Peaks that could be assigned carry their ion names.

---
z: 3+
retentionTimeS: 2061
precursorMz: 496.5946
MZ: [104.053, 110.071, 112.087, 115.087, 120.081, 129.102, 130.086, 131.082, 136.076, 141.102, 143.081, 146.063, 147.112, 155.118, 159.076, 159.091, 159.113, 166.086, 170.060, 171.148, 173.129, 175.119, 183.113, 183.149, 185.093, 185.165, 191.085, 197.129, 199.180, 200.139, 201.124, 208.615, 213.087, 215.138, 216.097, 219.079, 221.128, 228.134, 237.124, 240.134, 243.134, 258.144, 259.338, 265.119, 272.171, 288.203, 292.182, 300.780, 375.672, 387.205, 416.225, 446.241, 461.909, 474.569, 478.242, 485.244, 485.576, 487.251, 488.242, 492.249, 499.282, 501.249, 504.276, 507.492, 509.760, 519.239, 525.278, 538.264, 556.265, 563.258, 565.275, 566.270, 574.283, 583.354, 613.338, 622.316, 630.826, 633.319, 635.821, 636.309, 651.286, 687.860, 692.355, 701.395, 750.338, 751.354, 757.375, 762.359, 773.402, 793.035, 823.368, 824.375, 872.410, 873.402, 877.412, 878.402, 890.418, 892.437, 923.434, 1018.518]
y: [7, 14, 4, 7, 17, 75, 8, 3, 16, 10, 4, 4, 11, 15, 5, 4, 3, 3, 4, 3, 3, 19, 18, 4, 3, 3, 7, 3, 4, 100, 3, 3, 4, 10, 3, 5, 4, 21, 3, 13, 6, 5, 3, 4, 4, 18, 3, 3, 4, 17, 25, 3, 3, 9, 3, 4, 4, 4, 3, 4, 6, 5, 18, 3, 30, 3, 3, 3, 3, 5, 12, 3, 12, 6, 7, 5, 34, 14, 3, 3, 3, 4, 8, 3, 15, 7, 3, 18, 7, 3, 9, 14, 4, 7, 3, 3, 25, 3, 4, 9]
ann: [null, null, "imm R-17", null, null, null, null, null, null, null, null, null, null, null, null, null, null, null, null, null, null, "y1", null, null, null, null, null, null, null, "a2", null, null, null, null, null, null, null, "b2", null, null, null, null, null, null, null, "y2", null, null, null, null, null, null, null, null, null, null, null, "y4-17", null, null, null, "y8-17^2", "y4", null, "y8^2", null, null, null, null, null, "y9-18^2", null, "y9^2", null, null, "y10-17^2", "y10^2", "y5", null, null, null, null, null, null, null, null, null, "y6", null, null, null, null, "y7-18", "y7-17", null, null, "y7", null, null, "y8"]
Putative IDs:
#1 NILEKQEESELR	0.99
PTMs: none | Chemical formula: C62H106N18O24 | Matched intensity: 40% | Cleavages seen: 9 of 11 | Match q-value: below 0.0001 | Species: Homo sapiens | Precursor neutral mass: 1486.762 Da

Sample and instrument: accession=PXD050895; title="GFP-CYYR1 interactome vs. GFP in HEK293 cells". Sampled organism(s): Homo sapiens. The study asks which proteins interact with the previously uncharacterised protein CYYR1. HEK293 cells were transfected with GFP-CYYR1 or GFP alone, and lysates were purified on GFP-Trap resin and compared by label-free quantitative proteomics, with five biological replicates per condition. Sample conditions: strain: HEK293; material: cell lysate; extract: GFP-Trap affinity pull-down. enzyme=trypsin. The mass spectrometer used was Q Exactive HF-X, with HCD as the fragmentation method.